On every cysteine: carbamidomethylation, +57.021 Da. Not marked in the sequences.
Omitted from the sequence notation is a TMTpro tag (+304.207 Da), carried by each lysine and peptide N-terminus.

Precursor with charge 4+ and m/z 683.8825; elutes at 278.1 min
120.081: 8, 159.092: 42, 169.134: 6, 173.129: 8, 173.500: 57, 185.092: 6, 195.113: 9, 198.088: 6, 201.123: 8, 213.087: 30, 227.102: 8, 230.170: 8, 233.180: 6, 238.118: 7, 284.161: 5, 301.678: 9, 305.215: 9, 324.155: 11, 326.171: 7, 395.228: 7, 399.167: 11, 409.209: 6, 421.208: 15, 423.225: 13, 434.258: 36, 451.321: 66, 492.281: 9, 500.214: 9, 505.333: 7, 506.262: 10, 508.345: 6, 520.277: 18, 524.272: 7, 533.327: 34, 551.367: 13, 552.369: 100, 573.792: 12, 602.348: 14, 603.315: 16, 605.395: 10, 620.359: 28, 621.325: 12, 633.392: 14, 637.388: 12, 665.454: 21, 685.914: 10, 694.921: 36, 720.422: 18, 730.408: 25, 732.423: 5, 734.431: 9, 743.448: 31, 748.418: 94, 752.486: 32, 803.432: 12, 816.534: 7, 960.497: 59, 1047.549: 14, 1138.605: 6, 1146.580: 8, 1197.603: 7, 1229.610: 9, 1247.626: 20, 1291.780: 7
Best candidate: EVSQPDWTPPPEVTLSLTK
Match probability: 99%
Competing matches: -
Modifications: only the fixed ones; Monoisotopic mass: 2731.4929 Da; Error: +2.9 ppm; Matched intensity: 76%; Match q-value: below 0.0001; Source protein: Protein disulfide-isomerase A4 (Pdia4, P08003); Residues: 159-177; Precursor neutral mass: 2731.501 Da; Stretches of unproven order: P5-D6, P11-L15
Assignments: 552.37 (y2), 748.42 (b4), 451.32 (y1), 960.50 (b6), 159.09 (immonium W), 694.92 (y10++), 434.26 (b1), 533.33 (b2), 752.49 (y4), 743.45 (y11++), 213.09 (int(PD)), 620.36 (b3), 730.41 (b4-H2O), 665.45 (y3), 1247.63 (b8), 520.28 (int(PPPEV)), 720.42 (a4), 421.21 (int(PPPE)), 602.35 (b3-H2O), 423.23 (int(PPEV)), 621.33 (int(PPPEVT)), 637.39 (y9-H2O++), 399.17 (int(PDW)), 324.16 (int(PPE)), 685.91 (y10-H2O++), 195.11 (int(PP)), 1229.61 (b8-H2O), 305.22 (tag ion), 500.21 (int(PDWT)), 227.10 (int(PE)), 201.12 (int(VT)), 173.13 (int(VT-CO)), 1146.58 (b7), 524.27 (int(PPEVT)), 326.17 (int(PEV)), 1291.78 (y9), 505.33 (a2), 185.09 (int(PD-CO))

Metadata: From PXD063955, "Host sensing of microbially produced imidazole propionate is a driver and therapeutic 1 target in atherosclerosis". Sample organism: Mus musculus. The study tests whether the microbial metabolite imidazole propionate (ImP) drives atherosclerosis through the imidazoline-1 receptor in myeloid cells. Mouse bone marrow-derived macrophages and embryonic fibroblasts were treated in vitro with or without ImP (10 µM), with or without the receptor antagonist AGN192403, for 3 h, then analysed by proteomics and phosphoproteomics. The protease used was trypsin. MS instrument: Orbitrap Fusion | fragmentation: HCD.